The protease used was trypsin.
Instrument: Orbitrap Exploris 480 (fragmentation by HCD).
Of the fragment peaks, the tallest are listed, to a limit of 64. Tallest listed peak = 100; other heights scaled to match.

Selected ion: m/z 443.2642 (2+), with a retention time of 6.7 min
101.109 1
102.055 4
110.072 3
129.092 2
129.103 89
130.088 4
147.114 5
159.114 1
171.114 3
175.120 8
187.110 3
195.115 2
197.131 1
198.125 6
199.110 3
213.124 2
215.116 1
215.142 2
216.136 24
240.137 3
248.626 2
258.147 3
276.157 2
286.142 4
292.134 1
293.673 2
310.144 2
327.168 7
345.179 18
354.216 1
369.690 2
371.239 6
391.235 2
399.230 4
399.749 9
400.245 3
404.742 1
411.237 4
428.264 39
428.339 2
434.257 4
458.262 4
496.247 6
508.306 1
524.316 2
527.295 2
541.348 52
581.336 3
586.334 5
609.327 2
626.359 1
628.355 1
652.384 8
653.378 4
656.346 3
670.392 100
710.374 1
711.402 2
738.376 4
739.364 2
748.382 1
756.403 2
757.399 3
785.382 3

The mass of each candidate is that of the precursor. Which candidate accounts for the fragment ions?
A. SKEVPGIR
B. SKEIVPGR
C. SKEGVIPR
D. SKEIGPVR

Selected: D, SKEIGPVR. Series b and y, matched ions: 7 for A, 9 for B, 7 for C and 11 for D.

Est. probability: 99%
Peak annotations:
mz,ion
101.109,Imm-K
102.055,Imm-E
171.114,int IG
175.120,y1
197.131,int PV
198.125,b2-H2O
199.110,b2-NH3
216.136,b2
258.147,b5++
327.168,b3-H2O
345.179,b3
354.216,y3-NH3
371.239,y3
391.235,y7-NH3++
399.749,y7++
411.237,y4-NH3
428.264,y4
434.257,precursor-H2O++
458.262,b4
541.348,y5
652.384,y6-H2O
670.392,y6
711.402,b7